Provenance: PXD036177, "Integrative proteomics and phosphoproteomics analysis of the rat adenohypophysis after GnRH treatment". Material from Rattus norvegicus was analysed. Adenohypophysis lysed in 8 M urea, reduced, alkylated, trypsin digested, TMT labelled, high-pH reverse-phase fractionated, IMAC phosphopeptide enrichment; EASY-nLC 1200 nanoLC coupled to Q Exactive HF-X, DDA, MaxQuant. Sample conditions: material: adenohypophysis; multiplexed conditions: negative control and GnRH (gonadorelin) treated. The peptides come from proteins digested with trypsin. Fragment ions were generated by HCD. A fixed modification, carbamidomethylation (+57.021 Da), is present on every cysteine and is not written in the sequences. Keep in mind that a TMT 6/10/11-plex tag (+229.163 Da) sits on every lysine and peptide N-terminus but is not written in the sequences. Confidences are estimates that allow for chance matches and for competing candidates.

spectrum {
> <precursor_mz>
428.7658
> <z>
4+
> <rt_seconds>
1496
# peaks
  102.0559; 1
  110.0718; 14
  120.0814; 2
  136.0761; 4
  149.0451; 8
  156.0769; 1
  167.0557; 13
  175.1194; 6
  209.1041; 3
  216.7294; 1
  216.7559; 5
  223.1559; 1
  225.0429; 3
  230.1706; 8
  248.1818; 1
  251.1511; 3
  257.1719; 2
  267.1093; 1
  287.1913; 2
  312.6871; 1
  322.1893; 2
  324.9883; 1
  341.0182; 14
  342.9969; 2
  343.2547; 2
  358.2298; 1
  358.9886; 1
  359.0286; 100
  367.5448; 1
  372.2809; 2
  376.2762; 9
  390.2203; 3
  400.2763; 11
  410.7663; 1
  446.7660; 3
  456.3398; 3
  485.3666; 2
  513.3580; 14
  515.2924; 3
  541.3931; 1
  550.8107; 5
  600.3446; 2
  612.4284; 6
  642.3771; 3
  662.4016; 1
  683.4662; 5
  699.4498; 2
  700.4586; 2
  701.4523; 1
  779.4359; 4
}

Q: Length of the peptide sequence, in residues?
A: 11 residues long.

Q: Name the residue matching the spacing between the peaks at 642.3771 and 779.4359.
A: gap=137.0588; residue=histidine (H); residue mass=137.0589

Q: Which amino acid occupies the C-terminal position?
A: Lysine (K).

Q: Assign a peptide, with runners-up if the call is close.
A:
1) GLLVAHLHEHK 0.99

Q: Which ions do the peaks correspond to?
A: [(102.0559, "Imm-E"), (110.0718, "Imm-H"), (230.1706, "cleaved tag"), (257.1719, "y2^2"), (287.1913, "b1"), (312.6871, "y3-H2O^2"), (322.1893, "AHL internal"), (367.5448, "y7^3"), (372.2809, "a2"), (376.2762, "y1"), (390.2203, "y4^2"), (400.2763, "b2"), (410.7663, "b6^2"), (446.7660, "y5^2"), (485.3666, "a3"), (513.3580, "b3"), (515.2924, "y6^2"), (550.8107, "y7^2"), (600.3446, "y8^2"), (612.4284, "b4"), (642.3771, "y3"), (683.4662, "b5"), (779.4359, "y4")]

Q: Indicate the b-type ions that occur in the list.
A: b1, b2, b3, b4, b5 and b6.

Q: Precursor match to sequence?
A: The calculated m/z comes out at 428.7648, for an error of +2.4 ppm.

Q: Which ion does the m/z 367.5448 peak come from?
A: For m/z 367.5448, the assignment is y7^3: the last 7 residues (AHLHEHK), charge 3+.